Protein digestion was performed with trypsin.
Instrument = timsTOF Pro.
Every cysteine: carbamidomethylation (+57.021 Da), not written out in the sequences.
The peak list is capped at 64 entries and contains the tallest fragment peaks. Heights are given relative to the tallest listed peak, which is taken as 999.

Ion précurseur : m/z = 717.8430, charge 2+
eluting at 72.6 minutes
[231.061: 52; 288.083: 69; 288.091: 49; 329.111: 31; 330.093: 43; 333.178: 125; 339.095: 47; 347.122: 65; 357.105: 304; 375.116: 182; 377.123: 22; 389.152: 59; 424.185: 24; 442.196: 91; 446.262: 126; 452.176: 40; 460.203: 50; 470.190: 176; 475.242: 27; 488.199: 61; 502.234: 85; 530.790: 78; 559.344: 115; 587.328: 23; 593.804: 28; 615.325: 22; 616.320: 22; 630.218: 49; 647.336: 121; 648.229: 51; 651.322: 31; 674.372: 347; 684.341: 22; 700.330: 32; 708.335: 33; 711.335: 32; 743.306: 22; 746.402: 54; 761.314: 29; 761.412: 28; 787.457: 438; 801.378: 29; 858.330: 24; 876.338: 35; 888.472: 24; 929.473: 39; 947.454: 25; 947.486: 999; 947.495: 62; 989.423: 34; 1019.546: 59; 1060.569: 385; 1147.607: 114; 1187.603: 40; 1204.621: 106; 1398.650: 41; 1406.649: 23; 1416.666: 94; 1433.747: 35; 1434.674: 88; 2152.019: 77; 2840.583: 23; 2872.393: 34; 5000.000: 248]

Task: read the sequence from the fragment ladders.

The precursor sits at m/z 717.8430 with charge 2+, so the neutral mass is 1433.671 Da.

y ladder, read from the C-terminal end, beginning with water plus a proton (19.018):
y? 333.178: +314.160 = a mass that would fit K + W
y? 446.262: +113.084 = L/I
y? 559.344: +113.082 = L/I
y? 674.372: +115.028 = D
y? 787.457: +113.085 = L/I
y? 947.486: +160.029 = C(+57.02)
y? 1060.569: +113.083 = L/I
y? 1147.607: +87.038 = S
y? 1204.621: +57.014 = G
What is left from the last y ion to MH+: 230.06 = perhaps D + D

With a proton (1.007) as the starting point, the b ladder from the N-terminus reads:
b2 231.061: +230.054 = perhaps D + D
b3 288.083: +57.022 = G
b4 375.116: +87.033 = S
b5 488.199: +113.083 = L/I
b6 648.229: +160.030 = C(+57.02)
b7 761.314: +113.085 = L/I
b8 876.338: +115.024 = D
b9 989.423: +113.085 = L/I

Partial sequence: (230.054 Da)GSLCLDLL(314.160 Da). Mass does not tell L from I, so L stands for either.

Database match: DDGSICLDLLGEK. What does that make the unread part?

230.054 = DD (calculated 230.054)
314.160 = GEK (calculated 314.159)
The peptide's calculated mass is 1433.671 Da.

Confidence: 0.99
Ions assigned:
y8	947.486
y7	787.457
y9	1060.569
y6	674.372
b4-H2O	357.105
b4	375.116
b5-H2O	470.190
y4	446.262
y3	333.178
y5	559.344
y10	1147.607
y11	1204.621
p	1434.674
int(ICLD)	502.234
y9++	530.790
b3	288.083
a4	347.122
b5	488.199
int(CLD)	389.152
b2	231.061
b6	648.229
a5	460.203
b6-H2O	630.218
y11-NH3	1187.603
y8-H2O	929.473
b8	876.338
b9	989.423
y12-H2O++	651.322
b7	761.314
y11-H2O++	593.804
b8-H2O	858.330
b7-H2O	743.306